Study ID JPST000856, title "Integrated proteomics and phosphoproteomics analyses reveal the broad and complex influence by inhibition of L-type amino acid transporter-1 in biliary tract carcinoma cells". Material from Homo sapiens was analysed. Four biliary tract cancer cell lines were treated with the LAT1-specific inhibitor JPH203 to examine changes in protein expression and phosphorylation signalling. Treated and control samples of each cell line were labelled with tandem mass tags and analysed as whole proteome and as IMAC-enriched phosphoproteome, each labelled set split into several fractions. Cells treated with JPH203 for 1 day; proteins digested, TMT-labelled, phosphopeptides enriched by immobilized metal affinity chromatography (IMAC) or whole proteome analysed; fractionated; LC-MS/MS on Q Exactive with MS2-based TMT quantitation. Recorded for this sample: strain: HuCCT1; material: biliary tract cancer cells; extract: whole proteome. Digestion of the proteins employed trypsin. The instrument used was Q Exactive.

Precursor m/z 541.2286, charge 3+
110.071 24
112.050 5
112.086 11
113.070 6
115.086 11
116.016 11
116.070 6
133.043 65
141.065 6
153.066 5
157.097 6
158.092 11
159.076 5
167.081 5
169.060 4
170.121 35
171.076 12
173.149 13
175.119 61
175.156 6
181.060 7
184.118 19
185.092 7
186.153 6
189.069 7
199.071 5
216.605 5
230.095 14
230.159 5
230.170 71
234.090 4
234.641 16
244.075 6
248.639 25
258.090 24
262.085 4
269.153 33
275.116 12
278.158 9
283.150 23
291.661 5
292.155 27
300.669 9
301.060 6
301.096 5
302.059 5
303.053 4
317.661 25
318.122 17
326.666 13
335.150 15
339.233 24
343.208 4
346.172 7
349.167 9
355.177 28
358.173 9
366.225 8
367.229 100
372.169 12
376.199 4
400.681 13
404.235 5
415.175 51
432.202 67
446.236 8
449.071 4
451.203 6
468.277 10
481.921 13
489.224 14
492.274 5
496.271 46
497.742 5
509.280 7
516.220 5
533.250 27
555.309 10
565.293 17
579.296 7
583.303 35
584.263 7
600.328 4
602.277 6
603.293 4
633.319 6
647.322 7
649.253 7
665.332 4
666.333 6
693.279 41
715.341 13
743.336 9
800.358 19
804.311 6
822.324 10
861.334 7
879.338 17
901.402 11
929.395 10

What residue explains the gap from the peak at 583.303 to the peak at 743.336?
Gap 160.033: cysteine (C) with carbamidomethylation, residue mass 160.031.

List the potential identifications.
[TMT6plex]-HESC[Carbamidomethyl]GQ[Deamidated]C[Carbamidomethyl]TPC[Carbamidomethyl]R, probability 99%

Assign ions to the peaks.
ion	m/z
y1	175.12
y2	335.15
y3	432.20
y3²⁺	216.61
y4	533.25
y5	693.28
y6	822.32
y7	879.34
b1	367.23
b1²⁺	184.12
b2	496.27
b2²⁺	248.64
b3	583.30
b3²⁺	292.16
b4	743.34
b4²⁺	372.17
b5	800.36
b5²⁺	400.68
b6	929.40
y1-NH3	158.09
y2-NH3	318.12
y3-NH3	415.18
y4-NH3	516.22
y6-H2O	804.31
y7-H2O	861.33
b3-H2O	565.29
b3-H2O²⁺	283.15
a1	339.23
a2	468.28
a3	555.31
a4	715.34
a6	901.40
int. PC[Carbamidomethyl]-CO	230.10
int. C[Carbamidomethyl]T-CO	234.09
int. C[Carbamidomethyl]T-H2O	244.08
int. PC[Carbamidomethyl]	258.09
int. C[Carbamidomethyl]T	262.09
imm H	110.07
imm R-NH3	112.09
imm C(cam)	133.04
intact tag	230.17

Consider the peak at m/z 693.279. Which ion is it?
At m/z 693.279: y5, corresponding to the last 5 residues (CTPCR), charge 1+.

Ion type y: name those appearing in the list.
y1, y2, y3, y4, y5, y6 and y7.